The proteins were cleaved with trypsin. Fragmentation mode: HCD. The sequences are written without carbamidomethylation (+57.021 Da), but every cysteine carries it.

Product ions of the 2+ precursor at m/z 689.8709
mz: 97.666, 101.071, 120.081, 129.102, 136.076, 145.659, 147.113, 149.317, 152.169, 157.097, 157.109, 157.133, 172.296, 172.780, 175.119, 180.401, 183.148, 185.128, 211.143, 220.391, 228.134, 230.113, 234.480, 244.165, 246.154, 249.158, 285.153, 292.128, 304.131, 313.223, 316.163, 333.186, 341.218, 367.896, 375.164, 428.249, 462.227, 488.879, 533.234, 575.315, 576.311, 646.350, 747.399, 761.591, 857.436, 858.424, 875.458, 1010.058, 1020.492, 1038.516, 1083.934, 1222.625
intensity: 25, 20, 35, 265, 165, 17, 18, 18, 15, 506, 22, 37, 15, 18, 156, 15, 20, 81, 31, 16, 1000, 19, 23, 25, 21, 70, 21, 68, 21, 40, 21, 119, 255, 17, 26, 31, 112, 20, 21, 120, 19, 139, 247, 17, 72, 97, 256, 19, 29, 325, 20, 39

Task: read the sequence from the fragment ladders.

Neutral mass 1377.727 Da (precursor m/z 689.8709, 2+).

The y ions, taken from the C-terminus, build up from water plus a proton (19.018):
y1 175.119: +156.101 = R
y2 246.154: +71.035 = A
y3 333.186: +87.032 = S
y4 462.227: +129.041 = E
y5 575.315: +113.088 = L/I
y6 646.350: +71.035 = A
y7 747.399: +101.049 = T
y8 875.458: +128.059 = Q
y9 1038.516: +163.058 = Y
y11 1222.625: +184.109 = possibly A + L/I
The last y ion falls 156.11 short of MH+, which corresponds to possibly R, or G + V

The b-ion series, read from the N-terminus, with a start of 1.007 (one proton):
b? 157.097: +156.090 = possibly R, or G + V
b? 228.134: +71.037 = A
b? 341.218: +113.084 = L/I

Putting the steps together: <156.090>ALYQTALESAR. This is not a full sequence. Leu and Ile weigh the same, so both are written L.

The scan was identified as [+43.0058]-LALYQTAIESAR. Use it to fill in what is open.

[+43.0058]-L weighs 156.090, for the gap of 156.090.
Its calculated mass is 1377.725 Da, and the precursor gives 1377.727.

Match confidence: 99%
Annotated peaks:
175.119 → y1+
246.154 → y2+
333.186 → y3+
462.227 → y4+
575.315 → y5+
646.350 → y6+
747.399 → y7+
875.458 → y8+
1038.516 → y9+
576.311 → y10++
1222.625 → y11+
157.097 → b1+
228.134 → b2+
341.218 → b3+
157.109 → y1-H2O+
316.163 → y3-NH3+
857.436 → y8-H2O+
858.424 → y8-NH3+
1020.492 → y9-H2O+
129.102 → a1+
313.223 → a3+
157.133 → int AL-CO
185.128 → int AL
230.113 → int QT
292.128 → int YQ
101.071 → immonium Q
136.076 → immonium Y